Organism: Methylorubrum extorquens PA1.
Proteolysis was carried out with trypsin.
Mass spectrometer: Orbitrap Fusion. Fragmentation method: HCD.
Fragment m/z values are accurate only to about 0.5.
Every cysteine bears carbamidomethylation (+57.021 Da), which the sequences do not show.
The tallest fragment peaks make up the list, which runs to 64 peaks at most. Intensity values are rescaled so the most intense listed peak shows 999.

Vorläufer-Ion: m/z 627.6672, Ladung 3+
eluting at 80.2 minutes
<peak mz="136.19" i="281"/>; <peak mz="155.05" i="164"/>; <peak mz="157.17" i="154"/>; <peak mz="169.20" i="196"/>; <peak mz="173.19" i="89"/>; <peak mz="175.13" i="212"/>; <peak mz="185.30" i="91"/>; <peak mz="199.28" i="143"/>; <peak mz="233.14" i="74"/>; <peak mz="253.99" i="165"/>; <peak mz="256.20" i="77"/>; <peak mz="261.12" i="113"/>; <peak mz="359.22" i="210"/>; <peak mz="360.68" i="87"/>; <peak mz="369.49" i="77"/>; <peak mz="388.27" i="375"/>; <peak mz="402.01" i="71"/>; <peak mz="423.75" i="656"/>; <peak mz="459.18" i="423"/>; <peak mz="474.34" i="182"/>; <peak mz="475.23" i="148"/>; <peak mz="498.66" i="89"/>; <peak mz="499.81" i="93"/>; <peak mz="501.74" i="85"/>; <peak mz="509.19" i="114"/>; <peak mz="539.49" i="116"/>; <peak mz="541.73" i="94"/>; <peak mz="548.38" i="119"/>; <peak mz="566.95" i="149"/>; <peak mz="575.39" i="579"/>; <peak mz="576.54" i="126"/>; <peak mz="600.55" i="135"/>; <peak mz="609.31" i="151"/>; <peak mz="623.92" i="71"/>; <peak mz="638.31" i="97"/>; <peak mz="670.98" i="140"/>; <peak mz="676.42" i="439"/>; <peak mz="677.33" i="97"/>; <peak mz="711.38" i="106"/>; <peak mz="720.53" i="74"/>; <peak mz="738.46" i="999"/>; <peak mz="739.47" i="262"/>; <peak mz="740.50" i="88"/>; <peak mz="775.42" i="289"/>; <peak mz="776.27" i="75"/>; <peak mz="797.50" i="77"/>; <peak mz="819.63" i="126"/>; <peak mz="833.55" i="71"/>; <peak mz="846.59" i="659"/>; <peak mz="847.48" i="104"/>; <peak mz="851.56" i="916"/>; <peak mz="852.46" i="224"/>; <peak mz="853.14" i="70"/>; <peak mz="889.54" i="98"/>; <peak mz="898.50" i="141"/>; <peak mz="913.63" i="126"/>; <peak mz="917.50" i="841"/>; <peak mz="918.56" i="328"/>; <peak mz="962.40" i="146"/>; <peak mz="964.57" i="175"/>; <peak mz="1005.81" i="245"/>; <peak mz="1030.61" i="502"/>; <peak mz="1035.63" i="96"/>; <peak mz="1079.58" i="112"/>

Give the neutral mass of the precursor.
Subtract 1.00728 from the m/z and multiply the result by 3: 1879.980 Da.

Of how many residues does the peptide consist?
Residue count: 17.

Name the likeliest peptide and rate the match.
RFEDAGVAAIIYTDIAR
How sure: high
Lower-ranked matches: none found

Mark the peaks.
  136.19 immonium Y
  157.17 y(1)-18
  175.13 y(1)
  359.22 y(3)
  388.27 b(7)(2+)
  423.75 b(8)(2+)
  459.18 b(9)(2+)
  474.34 y(4)
  548.38 b(4)
  575.39 y(5)
  576.54 y(5) isotope
  676.42 b(6)
  677.33 b(6) isotope
  720.53 y(6)-18
  738.46 y(6)
  739.47 y(6) isotope
  775.42 b(7)
  776.27 b(7) isotope
  833.55 y(7)-18
  846.59 b(8)
  847.48 b(8) isotope
  851.56 y(7)
  852.46 y(7) isotope
  917.50 b(9)
  918.56 b(9) isotope
  964.57 y(8)
  1030.61 b(10)
  1035.63 y(9)